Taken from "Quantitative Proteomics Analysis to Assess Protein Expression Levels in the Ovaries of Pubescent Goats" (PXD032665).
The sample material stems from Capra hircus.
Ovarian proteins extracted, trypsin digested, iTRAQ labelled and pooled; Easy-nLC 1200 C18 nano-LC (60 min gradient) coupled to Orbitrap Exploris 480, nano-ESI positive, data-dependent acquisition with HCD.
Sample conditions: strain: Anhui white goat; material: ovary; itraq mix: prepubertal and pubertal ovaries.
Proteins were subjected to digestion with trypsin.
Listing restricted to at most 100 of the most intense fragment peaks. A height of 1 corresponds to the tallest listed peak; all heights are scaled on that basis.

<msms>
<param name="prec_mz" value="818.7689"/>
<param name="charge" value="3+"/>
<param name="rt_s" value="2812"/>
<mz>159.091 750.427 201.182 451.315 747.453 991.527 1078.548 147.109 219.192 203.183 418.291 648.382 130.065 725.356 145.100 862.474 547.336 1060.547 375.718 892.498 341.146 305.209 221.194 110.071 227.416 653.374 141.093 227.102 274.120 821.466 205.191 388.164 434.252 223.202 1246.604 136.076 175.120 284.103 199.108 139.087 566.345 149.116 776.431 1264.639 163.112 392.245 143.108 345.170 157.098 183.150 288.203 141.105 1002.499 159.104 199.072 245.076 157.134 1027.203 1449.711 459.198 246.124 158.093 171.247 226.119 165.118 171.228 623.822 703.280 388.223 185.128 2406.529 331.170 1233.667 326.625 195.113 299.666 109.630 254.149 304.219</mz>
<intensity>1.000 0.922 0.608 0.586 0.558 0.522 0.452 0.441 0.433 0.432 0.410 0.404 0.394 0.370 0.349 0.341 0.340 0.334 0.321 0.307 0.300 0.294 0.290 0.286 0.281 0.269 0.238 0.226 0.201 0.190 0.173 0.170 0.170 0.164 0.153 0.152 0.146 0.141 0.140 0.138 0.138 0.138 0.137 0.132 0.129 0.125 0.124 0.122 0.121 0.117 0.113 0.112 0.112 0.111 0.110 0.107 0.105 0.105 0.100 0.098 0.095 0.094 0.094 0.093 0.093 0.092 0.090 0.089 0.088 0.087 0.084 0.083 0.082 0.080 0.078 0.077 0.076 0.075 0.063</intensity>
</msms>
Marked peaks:
451.32: y1 +K(itraq8)
566.35: y2 +D
653.37: y3 +S
750.43: y4 +P
375.72: y4^2
821.47: y5 +A
892.50: y6 +A
418.29: b1 +(itraq8)-I
547.34: b2 +E
648.38: b3 +T
747.45: b4 +V
862.47: b5 +N(deam)
991.53: b6 +E
1078.55: b7 +S
1264.64: b8 +W
1449.71: b10 +NA
1060.55: b7-18
1246.60: b8-18
157.13: int AL-28
185.13: int AL
245.08: int N(deam)E
246.12: int SW-28
274.12: int SW
459.20: int SWNA
159.09: immonium W
305.21: whole tag
Call: (itraq8)-IETVN(deam)ESWNALAAPSDK(itraq8)
How sure: confident
Could also be: -
Modified residues: an iTRAQ 8-plex tag on the N-terminus, deamidation on N5 and an iTRAQ 8-plex tag on K17
Share of listed intensity explained: 48%
Bond coverage: 15 of 16
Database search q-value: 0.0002
From protein: Cytoplasmic aconitate hydratase (ACO1, A0A452DUT2)
Residues: 616-632
Species: Capra hircus